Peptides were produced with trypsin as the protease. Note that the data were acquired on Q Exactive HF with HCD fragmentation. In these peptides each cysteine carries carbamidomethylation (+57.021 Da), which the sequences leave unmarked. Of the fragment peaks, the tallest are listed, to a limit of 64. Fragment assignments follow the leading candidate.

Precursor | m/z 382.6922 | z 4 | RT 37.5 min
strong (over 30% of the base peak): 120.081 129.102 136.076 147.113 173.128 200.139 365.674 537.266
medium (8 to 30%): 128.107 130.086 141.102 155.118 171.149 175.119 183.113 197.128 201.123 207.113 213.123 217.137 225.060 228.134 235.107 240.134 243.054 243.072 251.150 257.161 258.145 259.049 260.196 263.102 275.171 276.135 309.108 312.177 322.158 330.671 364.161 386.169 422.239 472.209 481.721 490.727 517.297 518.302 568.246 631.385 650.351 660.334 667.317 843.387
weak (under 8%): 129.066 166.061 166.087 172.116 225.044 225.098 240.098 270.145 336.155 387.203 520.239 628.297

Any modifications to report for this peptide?
No, none.

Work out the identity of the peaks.
y1 +R at 175.12, y2 +H at 312.18, y3 +C at 472.21, y5 +GV at 628.30, y7 +SQ at 843.39, y8^2 +H at 490.73, b2 +SL at 201.12, y8-H2O^2 at 481.72, b2-H2O at 183.11, a2 at 173.13, immonium Y at 136.08

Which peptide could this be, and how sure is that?
1) SLAYIHSQGVCHR: very strong

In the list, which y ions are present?
y1, y2, y3, y5, y7 and y8.

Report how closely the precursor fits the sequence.
Calc. m/z 382.6926, error -1.0 ppm.